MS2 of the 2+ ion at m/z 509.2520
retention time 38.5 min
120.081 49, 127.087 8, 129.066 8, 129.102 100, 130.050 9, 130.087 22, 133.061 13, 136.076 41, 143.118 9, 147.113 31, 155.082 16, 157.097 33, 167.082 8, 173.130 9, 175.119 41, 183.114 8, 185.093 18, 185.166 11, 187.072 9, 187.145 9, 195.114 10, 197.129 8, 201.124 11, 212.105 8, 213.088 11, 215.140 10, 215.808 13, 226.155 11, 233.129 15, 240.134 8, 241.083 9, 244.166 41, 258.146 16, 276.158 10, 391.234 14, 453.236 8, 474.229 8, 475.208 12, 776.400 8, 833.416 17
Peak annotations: 147.113 is y1 +K, 244.166 is y2 +P, 391.234 is y3 +F, 776.400 is y7, 833.416 is y8 +G, 185.093 is b2 +SP, 129.102 is y1-H2O, 130.087 is y1-NH3, 226.155 is y2-H2O, 167.082 is b2-H2O, 157.097 is a2, 120.081 is immonium F
Call: SPGNGVDFPK
Confidence: 99%
Molecular formula: C45H68N12O15 | Calculated mass: 1016.4927 Da | Precursor error: -3.2 ppm | Share of listed intensity explained: 50% | Backbone bonds with an ion: 5 of 9 | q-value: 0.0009 | Measured neutral mass: 1016.489 Da | Order taken from the database: S1-P2, N4-D7

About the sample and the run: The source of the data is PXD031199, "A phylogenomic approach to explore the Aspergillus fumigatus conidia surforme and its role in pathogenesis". Sample details: material: conidial surface peptides (trypsin shaving); medium: potato dextrose agar. The peptides result from digestion with trypsin. Instrument of acquisition: Q Exactive HF.